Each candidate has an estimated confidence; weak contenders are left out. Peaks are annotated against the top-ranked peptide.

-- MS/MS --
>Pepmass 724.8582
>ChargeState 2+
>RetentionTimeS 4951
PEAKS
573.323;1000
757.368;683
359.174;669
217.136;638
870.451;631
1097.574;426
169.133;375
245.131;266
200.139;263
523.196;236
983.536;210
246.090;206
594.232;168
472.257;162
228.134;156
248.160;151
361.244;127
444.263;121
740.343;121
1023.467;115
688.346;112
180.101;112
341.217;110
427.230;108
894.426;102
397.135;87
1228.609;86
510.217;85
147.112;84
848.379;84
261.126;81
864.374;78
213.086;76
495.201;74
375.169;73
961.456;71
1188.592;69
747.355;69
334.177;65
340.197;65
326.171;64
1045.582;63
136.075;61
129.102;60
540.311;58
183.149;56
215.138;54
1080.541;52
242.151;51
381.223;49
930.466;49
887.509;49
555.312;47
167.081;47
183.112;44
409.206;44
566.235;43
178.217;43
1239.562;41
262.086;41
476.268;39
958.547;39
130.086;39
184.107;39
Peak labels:
  129.10 y1-H2O
  130.09 y1-NH3
  147.11 y1
  248.16 y2
  261.13 b2
  326.17 int. PDL
  341.22 int. NLI
  361.24 y3
  375.17 b3
  476.27 y4
  555.31 y5-H2O
  573.32 y5
  688.35 y6
  848.38 y7
  961.46 y8
  1188.59 y10
Candidate: IM[Oxidation]NLIC[Carbamidomethyl]DPDLTK, 99%
Modifications: oxidation on M2 and carbamidomethylation on C6; Chemical formula: C61H105N15O21S2; Calculated mass: 1447.7051 Da; Taxon: Homo sapiens; Observed mass: 1447.702 Da; Order taken from the database: I1-M2

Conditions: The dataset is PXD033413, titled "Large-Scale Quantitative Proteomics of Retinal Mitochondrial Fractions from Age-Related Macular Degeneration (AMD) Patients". Material from Homo sapiens was analysed. Recorded for this sample: material: retinal pigment epithelium, organelle-enriched fraction; clinical group: no AMD (Minnesota Grading System stage 1). Digestion protease: trypsin. The measurements were made on Orbitrap Fusion Lumos.